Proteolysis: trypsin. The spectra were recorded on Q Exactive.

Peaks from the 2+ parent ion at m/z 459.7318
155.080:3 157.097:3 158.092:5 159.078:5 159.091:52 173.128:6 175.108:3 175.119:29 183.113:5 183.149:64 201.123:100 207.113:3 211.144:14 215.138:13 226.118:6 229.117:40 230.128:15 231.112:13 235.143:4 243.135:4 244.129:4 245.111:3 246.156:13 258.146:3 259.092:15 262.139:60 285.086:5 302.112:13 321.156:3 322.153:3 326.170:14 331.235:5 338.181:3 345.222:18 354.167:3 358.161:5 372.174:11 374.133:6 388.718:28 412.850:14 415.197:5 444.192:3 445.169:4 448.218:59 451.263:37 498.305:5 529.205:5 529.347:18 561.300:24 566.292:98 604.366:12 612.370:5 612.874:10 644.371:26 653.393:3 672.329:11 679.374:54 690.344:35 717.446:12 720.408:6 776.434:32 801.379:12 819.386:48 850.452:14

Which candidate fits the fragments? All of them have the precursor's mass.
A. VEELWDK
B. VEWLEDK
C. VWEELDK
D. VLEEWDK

A, that is, VEELWDK.

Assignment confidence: almost certain
Annotated peaks: Imm-W at 159.091, a2 at 201.123, b2 at 229.117, y2-H2O at 244.129, y2-NH3 at 245.111, y2 at 262.139, int. EEL-H2O at 354.167, b3 at 358.161, int. EEL at 372.174, int. LWD at 415.197, y3 at 448.218, y4 at 561.300, y5-H2O at 672.329, y5 at 690.344, y6-H2O at 801.379, y6 at 819.386